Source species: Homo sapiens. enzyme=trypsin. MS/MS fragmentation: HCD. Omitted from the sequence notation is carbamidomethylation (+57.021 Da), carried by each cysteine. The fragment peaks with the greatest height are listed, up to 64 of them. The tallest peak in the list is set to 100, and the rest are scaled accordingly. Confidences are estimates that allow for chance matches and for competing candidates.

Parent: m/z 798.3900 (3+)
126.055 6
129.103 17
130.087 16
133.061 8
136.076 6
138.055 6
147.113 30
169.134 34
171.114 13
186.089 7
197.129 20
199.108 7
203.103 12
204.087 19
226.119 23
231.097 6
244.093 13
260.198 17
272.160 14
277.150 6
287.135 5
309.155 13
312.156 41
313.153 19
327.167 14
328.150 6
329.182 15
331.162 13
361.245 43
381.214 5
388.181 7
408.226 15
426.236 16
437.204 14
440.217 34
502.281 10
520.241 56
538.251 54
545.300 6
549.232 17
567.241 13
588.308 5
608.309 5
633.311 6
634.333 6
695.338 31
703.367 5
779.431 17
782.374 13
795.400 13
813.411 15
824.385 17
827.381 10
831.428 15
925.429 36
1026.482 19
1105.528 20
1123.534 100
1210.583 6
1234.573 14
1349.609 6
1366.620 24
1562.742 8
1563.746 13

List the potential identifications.
GSVSLTTGQPVDQPTTESCSTLK - 99%

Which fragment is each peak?
147.113 → y1
260.198 → y2
361.245 → y3
608.309 → y5
695.338 → y6
824.385 → y7
925.429 → y8
1026.482 → y9
1123.534 → y10
1366.620 → y12
1562.742 → y14
331.162 → b4
545.300 → b6
703.367 → b8
831.428 → b9
129.103 → y1-18
130.087 → y1-17
1105.528 → y10-18
1234.573 → y11-17
226.119 → b3-18
313.153 → b4-18
426.236 → b5-18
813.411 → b9-18
169.134 → int PV-28
171.114 → int PT-28
186.089 → int GQ
197.129 → int PV
199.108 → int PT
203.103 → int TT
231.097 → int TE
244.093 → int DQ
287.135 → int TGQ
309.155 → int QPT-18
312.156 → int PVD
327.167 → int QPT
388.181 → int TTGQ
440.217 → int QPVD
1563.746 → y14 iso1

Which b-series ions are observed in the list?
b4, b6, b8 and b9.

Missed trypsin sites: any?
No site was missed.

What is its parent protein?
Zinc finger protein 644 (ZNF644, Q9H582), residues 134 to 156.

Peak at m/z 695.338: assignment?
That peak, m/z 695.338, is y6: the last 6 residues (SCSTLK), charge 1+.